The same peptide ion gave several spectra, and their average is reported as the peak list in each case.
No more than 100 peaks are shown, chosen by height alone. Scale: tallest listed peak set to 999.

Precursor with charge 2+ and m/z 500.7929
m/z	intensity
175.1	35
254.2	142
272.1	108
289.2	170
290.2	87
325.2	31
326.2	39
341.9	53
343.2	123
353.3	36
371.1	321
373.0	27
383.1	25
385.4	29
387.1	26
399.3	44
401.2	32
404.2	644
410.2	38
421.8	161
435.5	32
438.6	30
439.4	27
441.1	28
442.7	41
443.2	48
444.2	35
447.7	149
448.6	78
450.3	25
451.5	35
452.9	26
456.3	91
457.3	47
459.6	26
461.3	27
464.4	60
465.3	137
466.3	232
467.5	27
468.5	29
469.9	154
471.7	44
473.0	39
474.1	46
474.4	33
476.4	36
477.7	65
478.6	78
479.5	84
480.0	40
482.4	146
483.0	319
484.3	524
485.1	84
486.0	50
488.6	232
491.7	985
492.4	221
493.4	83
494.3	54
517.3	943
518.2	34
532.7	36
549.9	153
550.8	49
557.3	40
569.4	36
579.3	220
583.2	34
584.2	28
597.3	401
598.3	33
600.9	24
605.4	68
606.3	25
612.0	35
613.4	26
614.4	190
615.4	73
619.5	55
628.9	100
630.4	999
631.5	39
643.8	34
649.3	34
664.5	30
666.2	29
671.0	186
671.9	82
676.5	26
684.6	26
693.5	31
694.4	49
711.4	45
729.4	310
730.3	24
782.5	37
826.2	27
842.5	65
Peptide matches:
1) GTLVLLNDR (confidence 99%)
Molecular formula: C43H77N13O14
Calculated monoisotopic mass: 999.5713 Da
Intensity explained: 58%
Order not fixed by the main ion series: G1-T2, N7-D8
Labelled peaks:
175.1 → y(1)+
404.2 → y(3)+
517.3 → y(4)+
630.4 → y(5)+
729.4 → y(6)+
842.5 → y(7)+
421.8 → y(7)++
272.1 → b(3)+
371.1 → b(4)+
484.3 → b(5)+
597.3 → b(6)+
387.1 → y(3)-NH3+
254.2 → b(3)-H2O+
353.3 → b(4)-H2O+
466.3 → b(5)-H2O+
579.3 → b(6)-H2O+
693.5 → b(7)-H2O+
694.4 → b(7)-NH3+
343.2 → a(4)+
456.3 → a(5)+
491.7 → precursor-H2O++
485.1 → b(5)+ isotope
518.2 → y(4)+ isotope
598.3 → b(6)+ isotope
631.5 → y(5)+ isotope
730.3 → y(6)+ isotope

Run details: The biological source of the sample is Schizosaccharomyces pombe. These are CID spectra. Expect fragment mass errors of up to 0.5 m/z.